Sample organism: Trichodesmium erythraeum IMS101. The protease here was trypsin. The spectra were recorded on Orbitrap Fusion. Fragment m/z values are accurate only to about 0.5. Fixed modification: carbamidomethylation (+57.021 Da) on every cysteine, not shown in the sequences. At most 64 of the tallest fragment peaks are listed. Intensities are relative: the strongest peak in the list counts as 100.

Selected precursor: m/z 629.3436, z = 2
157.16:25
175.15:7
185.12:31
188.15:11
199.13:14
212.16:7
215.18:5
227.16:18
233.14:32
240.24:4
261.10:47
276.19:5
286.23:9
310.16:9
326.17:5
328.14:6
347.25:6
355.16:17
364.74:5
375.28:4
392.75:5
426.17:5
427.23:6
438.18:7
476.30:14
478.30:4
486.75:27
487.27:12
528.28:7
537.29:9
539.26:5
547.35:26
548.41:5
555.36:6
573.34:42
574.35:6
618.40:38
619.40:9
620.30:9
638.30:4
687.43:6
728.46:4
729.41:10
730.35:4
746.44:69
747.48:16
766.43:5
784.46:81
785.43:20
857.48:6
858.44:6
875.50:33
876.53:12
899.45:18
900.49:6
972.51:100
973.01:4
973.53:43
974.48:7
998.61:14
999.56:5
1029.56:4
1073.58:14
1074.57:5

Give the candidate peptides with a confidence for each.
ALTPEQAATVTR
Confidence: 99%
Not ruled out: none found

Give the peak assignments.
mz,ion
972.51,y9
746.44,y7
618.40,y6
875.50,y8
185.12,b2
486.75,y9(2+)
547.35,y5
157.16,a2 or y1-H2O
355.16,a4
747.48,y7 M+1
1073.58,y10
476.30,y4
876.53,y8 M+1
729.41,y7-NH3
620.30,precursor-H2O(2+)
537.29,y10(2+)
310.16,y6(2+)
619.40,y6 M+1
286.23,b3
175.15,y1
858.44,y8-NH3
857.48,y8-H2O
548.41,y5 M+1
276.19,y2
1074.57,y10 M+1
730.35,y7-NH3 M+1
375.28,y3
728.46,y7-H2O

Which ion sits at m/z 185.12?
m/z 185.12 is b2: the first 2 residues (AL), charge 1+.

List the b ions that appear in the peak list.
b2 and b3.

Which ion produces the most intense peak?
That's y9 at m/z 972.51, in other words the last 9 residues (PEQAATVTR), charge 1+.